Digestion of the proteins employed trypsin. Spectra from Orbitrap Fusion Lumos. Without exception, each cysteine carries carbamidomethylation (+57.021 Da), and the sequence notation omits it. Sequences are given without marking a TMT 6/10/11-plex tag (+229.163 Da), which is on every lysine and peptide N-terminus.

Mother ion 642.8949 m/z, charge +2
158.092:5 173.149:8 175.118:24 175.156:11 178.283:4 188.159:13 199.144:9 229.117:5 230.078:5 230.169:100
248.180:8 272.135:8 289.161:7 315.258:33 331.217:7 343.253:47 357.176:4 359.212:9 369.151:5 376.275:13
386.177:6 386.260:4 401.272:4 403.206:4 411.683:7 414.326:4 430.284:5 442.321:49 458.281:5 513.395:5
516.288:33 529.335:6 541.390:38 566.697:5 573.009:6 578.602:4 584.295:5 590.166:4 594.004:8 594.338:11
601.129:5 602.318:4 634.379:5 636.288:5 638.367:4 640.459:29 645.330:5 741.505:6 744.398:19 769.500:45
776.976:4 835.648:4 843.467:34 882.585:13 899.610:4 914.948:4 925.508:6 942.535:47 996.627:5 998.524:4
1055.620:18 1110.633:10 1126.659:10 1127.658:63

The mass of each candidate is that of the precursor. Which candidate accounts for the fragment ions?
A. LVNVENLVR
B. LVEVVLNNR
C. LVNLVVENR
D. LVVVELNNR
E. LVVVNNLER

Best fit: D

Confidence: 99%
Fragment annotation: 158.09 (y1-NH3), 175.12 (y1), 199.14 (int(VV)), 229.12 (int(VE)), 230.17 (whole tag), 272.14 (y2-NH3), 289.16 (y2), 315.26 (a1), 343.25 (b1), 357.18 (int(ELN)), 386.18 (y3-NH3), 403.21 (y3), 414.33 (a2), 442.32 (b2), 513.40 (a3), 516.29 (y4), 541.39 (b3), 634.38 (p-NH3(2+)), 640.46 (b4), 645.33 (y5), 741.51 (a5), 744.40 (y6), 769.50 (b5), 843.47 (y7), 882.59 (b6), 925.51 (y8-NH3), 942.54 (y8), 996.63 (b7)